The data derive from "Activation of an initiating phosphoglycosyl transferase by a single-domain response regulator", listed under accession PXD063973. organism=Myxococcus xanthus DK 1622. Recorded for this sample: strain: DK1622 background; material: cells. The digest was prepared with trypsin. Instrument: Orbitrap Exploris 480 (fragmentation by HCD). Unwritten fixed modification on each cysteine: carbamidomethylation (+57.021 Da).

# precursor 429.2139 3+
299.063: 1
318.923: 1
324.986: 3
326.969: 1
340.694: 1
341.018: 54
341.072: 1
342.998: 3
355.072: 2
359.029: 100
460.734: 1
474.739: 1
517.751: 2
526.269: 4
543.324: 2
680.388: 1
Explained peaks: y(5) = 543.324; y(6) +H = 680.388; y(6)++ = 340.694; y(9)++ +NQE = 526.269; y(8)-NH3++ = 460.734; y(9)-NH3++ = 517.751
Proposed sequence: AYNQEHGITPR
Chance of being right: 90%
Other possibilities: none
Mods: none
Formula: C55H84N18O18
Calculated mass: 1284.6211 Da
Error: -1.0 ppm
Explained intensity: 6%
Taxon: Myxococcus xanthus
Measured neutral mass: 1284.620 Da
Order taken from the database: A1-Y2, N3-E5, G7-R11